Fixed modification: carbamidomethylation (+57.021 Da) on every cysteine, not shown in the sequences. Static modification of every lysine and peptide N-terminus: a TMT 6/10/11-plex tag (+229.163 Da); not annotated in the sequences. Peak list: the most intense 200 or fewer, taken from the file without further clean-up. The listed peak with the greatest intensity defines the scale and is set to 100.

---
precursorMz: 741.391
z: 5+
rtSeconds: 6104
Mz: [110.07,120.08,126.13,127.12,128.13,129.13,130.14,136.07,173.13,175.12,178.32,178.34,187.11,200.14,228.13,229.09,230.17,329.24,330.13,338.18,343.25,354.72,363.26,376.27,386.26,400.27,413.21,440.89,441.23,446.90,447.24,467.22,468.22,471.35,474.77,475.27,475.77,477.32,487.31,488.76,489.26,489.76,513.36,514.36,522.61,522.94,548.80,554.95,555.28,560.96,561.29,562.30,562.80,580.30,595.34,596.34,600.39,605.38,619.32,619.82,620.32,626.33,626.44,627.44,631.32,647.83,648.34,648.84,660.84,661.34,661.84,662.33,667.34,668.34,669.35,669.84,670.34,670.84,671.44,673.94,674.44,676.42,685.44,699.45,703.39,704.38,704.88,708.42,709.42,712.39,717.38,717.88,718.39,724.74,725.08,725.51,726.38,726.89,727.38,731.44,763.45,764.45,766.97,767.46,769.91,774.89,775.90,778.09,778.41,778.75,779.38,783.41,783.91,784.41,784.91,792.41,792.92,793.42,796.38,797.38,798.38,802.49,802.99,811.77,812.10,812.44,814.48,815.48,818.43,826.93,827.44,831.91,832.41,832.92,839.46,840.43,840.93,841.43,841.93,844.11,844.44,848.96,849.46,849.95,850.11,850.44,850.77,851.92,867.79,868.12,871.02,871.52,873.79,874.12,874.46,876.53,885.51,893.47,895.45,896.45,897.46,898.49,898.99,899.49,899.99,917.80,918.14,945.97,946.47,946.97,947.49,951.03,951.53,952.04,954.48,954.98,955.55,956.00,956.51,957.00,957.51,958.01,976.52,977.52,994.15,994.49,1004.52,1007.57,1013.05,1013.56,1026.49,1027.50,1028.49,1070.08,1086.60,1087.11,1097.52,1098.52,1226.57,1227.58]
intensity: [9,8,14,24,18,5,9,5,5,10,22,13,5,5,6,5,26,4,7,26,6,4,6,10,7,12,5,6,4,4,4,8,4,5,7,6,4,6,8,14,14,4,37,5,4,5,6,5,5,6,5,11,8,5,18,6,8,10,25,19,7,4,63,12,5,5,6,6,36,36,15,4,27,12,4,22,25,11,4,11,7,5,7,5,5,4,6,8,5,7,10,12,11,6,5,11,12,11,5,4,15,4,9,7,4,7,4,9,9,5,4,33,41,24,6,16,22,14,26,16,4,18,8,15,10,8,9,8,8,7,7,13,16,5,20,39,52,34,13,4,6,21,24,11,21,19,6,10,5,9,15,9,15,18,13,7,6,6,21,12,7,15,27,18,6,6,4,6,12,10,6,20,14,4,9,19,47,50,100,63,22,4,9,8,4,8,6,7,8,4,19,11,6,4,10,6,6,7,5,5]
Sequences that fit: {"LHDLMHFNTLNNIDVIKEAMVESIEYR": "99%"}
Modifications: only the fixed ones
Chemical formula: C159[13C]8H266N40[15N]2O48S2
Matched intensity: 60%
Cleavages seen: 25 of 26
Neutral mass: 3701.919 Da
Ions assigned: 110.07 (imm H) | 120.08 (imm F) | 126.13 (reporter) | 127.12 (reporter) | 128.13 (reporter) | 129.13 (reporter) | 130.14 (reporter) | 136.07 (imm Y) | 175.12 (y1) | 200.14 (internal-LN-CO) | 228.13 (internal-LN) | 229.09 (internal-NN) | 230.17 (cleaved tag) | 338.18 (y2) | 343.25 (b1) | 354.72 (b4^2+) | 413.21 (b8^3+) | 446.90 (b9^3+) | 447.24 (b9^3+ isotope) | 467.22 (y3) | 468.22 (y3 isotope) | 471.35 (internal-IK) | 487.31 (internal-KE) | 488.76 (b6^2+) | 489.26 (b6^2+ isotope) | 522.61 (b11^3+) | 522.94 (b11^3+ isotope) | 562.30 (b7^2+) | 562.80 (b7^2+ isotope) | 580.30 (y4) | 595.34 (b3) | 596.34 (b3 isotope) | 600.39 (internal-IKE) | 619.32 (b8^2+) | 619.82 (b8^2+ isotope) | 620.32 (b8^2+ 2nd isotope) | 660.84 (b9-H2O^2+) | 661.34 (b9-H2O^2+ isotope) | 661.84 (b9-H2O^2+ 2nd isotope) | 662.33 (b9-H2O^2+ 3rd isotope) | 667.34 (y5) | 668.34 (y5 isotope) | 669.35 (y5 2nd isotope) | 669.84 (b9^2+) | 670.34 (b9^2+ isotope) | 670.84 (b9^2+ 2nd isotope) | 699.45 (internal-VIKE) | 708.42 (b4) | 709.42 (b4 isotope) | 717.38 (b10-H2O^2+) | 717.88 (b10-H2O^2+ isotope) | 718.39 (b10-H2O^2+ 2nd isotope) | 726.38 (b10^2+) | 726.89 (b10^2+ isotope) | 727.38 (b10^2+ 2nd isotope) | 774.89 (b11-NH3^2+) | 783.41 (b11^2+) | 783.91 (y11-NH3^2+) | 784.41 (y11-NH3^2+ isotope) | 784.91 (y11-NH3^2+ 2nd isotope) | 792.41 (y11^2+) | 792.92 (y11^2+ isotope) | 793.42 (y11^2+ 2nd isotope) | 796.38 (y6) | 797.38 (y6 isotope) | 798.38 (y6 2nd isotope) | 831.91 (b12-NH3^2+) | 832.41 (b12-NH3^2+ isotope) | 832.92 (b12-NH3^2+ 2nd isotope) | 839.46 (b5) | 840.43 (b12^2+) | 848.96 (y12^2+) | 849.46 (y12^2+ isotope) | 849.95 (y12^2+ 2nd isotope) | 895.45 (y7) | 896.45 (y7 isotope) | 897.46 (y7 2nd isotope) | 898.49 (y13^2+) | 898.99 (y13^2+ isotope) | 899.49 (y13^2+ 2nd isotope) | 899.99 (y13^2+ 3rd isotope) | 945.97 (b14-NH3^2+) | 946.47 (b14-NH3^2+ isotope) | 946.97 (b14-NH3^2+ 2nd isotope) | 947.49 (y14-NH3^2+) | 954.48 (b14^2+) | 954.98 (b14^2+ isotope) | 956.00 (y14^2+) | 956.51 (y14^2+ isotope) | 957.00 (y14^2+ 2nd isotope) | 957.51 (y14^2+ 3rd isotope) | 976.52 (b6) | 977.52 (b6 isotope) | 1026.49 (y8) | 1027.50 (y8 isotope) | 1028.49 (y8 2nd isotope) | 1097.52 (y9) | 1098.52 (y9 isotope) | 1226.57 (y10) | 1227.58 (y10 isotope)
Apparently also in the isolation window: VAILVDDMADTCGTICHAADKLLSAGATK/5 at m/z 741.80, with 376.27 (y1) | 400.27 (b2) | 477.32 (y2) | 513.36 (b3) | 605.38 (y4) | 626.44 (b4) | 725.51 (b5) | 763.45 (y6) | 876.53 (y7) | 1086.60 (b8)

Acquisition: Material from Homo sapiens was analysed. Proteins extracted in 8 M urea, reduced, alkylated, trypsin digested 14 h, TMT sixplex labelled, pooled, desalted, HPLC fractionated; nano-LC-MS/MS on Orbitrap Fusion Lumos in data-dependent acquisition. The sample: material: cultured cells. Cleavage enzyme: trypsin. Instrument = Orbitrap Fusion Lumos; fragmentation = HCD.